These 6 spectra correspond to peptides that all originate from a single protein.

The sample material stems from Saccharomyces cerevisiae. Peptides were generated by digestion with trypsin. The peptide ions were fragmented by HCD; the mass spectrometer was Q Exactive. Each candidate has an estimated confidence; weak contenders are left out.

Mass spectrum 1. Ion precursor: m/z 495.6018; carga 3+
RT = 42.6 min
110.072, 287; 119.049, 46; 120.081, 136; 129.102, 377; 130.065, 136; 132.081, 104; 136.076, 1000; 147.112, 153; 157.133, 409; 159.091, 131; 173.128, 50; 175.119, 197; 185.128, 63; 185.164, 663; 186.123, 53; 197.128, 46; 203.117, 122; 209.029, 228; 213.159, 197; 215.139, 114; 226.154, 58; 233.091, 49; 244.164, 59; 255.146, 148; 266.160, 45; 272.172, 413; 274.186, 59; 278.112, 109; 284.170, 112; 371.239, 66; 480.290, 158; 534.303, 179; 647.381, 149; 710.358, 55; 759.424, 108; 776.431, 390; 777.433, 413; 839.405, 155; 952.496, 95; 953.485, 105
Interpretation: ALYGKLEQFYPR, very strong, 99%
Fragment matches:
120.081 → imm. F
136.076 → imm. Y
157.133 → a2
175.119 → y1
185.128 → b2
255.146 → y2-NH3
272.172 → y2
710.358 → y5
839.405 → y6
952.496 → y7

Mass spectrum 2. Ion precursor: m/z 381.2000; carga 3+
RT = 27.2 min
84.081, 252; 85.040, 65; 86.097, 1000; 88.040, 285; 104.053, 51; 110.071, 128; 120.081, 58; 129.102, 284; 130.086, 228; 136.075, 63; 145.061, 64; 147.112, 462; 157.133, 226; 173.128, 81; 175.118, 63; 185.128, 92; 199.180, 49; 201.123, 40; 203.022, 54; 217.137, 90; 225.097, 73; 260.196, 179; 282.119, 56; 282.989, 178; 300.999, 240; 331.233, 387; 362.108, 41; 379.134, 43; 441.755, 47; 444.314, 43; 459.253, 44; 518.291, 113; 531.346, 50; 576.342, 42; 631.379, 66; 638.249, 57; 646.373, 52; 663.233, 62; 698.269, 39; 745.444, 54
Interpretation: DGSHVDSLALK, very strong, 99%
Fragment matches:
84.081 → imm. K-NH3
86.097 → imm. L/I
88.040 → a1
110.071 → imm. H
129.102 → y1-H2O
130.086 → y1-NH3
145.061 → a2
147.112 → y1
157.133 → LA-CO internal
173.128 → SL-CO internal
185.128 → LA internal
201.123 → SL internal
225.097 → SH internal
260.196 → y2
282.119 → GSH internal
331.233 → y3
379.134 → b4-H2O
441.755 → y8 2+
444.314 → y4
531.346 → y5
646.373 → y6
698.269 → b7
745.444 → y7

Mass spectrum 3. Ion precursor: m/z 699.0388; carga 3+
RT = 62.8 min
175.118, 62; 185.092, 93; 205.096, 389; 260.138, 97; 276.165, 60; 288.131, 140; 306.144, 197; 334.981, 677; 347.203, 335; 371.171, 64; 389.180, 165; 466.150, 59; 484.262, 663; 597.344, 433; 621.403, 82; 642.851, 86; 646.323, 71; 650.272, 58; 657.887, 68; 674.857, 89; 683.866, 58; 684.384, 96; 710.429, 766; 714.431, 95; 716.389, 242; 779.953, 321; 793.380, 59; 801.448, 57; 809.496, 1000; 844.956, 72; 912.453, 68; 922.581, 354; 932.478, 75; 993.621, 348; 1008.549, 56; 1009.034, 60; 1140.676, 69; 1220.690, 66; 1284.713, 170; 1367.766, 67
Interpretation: FGTTSGLFGSM[Oxidation]AIVLLHATR, very strong, 99%
Fragment matches:
175.118 → y1
205.096 → b2
276.165 → y2
288.131 → b3-H2O
306.144 → b3
347.203 → y3
389.180 → b4-H2O
484.262 → y4
597.344 → y5
642.851 → y12 2+
646.323 → b7-H2O
710.429 → y6
716.389 → y13 2+
793.380 → b8-H2O
801.448 → y15 2+
809.496 → y7
844.956 → y16 2+
922.581 → y8
993.621 → y9
1284.713 → y12
1367.766 → y13-CH4SO

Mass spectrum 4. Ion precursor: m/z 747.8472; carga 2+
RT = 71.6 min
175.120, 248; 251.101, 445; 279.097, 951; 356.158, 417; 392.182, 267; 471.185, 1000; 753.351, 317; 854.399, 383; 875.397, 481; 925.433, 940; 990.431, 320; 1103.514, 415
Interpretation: DYILDFEFNYR, very strong, 99%
Fragment matches:
175.120 → y1
251.101 → a2
279.097 → b2
356.158 → y5-NH3 2+
392.182 → b3
875.397 → y6
990.431 → y7
1103.514 → y8

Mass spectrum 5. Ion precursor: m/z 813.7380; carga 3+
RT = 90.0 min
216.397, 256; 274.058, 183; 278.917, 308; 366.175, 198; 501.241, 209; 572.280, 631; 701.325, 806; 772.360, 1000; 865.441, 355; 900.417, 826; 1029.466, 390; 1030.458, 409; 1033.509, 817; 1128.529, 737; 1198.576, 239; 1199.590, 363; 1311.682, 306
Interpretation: DLHLVEASWFIVEQAEAYYR, very strong, 99%
Fragment matches:
366.175 → b3
501.241 → y3
572.280 → y4
701.325 → y5
772.360 → y6
865.441 → b8
900.417 → y7
1029.466 → y8
1033.509 → b9-H2O
1128.529 → y9
1198.576 → b10
1311.682 → b11

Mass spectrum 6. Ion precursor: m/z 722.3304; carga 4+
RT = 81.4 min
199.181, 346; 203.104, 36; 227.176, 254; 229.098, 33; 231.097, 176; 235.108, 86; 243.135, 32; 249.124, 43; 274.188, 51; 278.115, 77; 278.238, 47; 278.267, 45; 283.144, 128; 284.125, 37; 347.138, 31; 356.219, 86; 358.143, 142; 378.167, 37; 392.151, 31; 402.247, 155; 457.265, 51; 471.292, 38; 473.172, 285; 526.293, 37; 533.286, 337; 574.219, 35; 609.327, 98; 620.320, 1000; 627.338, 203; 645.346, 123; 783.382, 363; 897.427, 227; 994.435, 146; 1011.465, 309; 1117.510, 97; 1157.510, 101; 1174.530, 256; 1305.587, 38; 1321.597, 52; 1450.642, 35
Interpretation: LIETSTPMEDFATEFYNNYSMQVR, very strong, 99%
Fragment matches:
199.181 → a2
203.104 → ET-CO internal
227.176 → b2
231.097 → ET internal
243.135 → IE internal
274.188 → y2
278.115 → YN internal
347.138 → SMQ internal
356.219 → b3
358.143 → PME internal
378.167 → TEF internal
402.247 → y3
457.265 → b4
473.172 → PMED internal
526.293 → b5-H2O
533.286 → y4
620.320 → y5
627.338 → b6-H2O
645.346 → b6
783.382 → y6
897.427 → y7
994.435 → y8-NH3
1011.465 → y8
1117.510 → b10
1157.510 → y9-NH3
1174.530 → y9
1321.597 → y10
1450.642 → y11

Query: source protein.
N-terminal acetyltransferase A complex subunit NAT1 (NAT1, P12945).

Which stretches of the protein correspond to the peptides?
DGSHVDSLALK (50-60), ALYGKLEQFYPR (296-307), DLHLVEASWFIVEQAEAYYR (490-509), LIETSTPMEDFATEFYNNYSMQVR (685-708), DYILDFEFNYR (713-723), FGTTSGLFGSMAIVLLHATR (741-760).

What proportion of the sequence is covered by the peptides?
Coverage: 98 of 854 residues, 11%.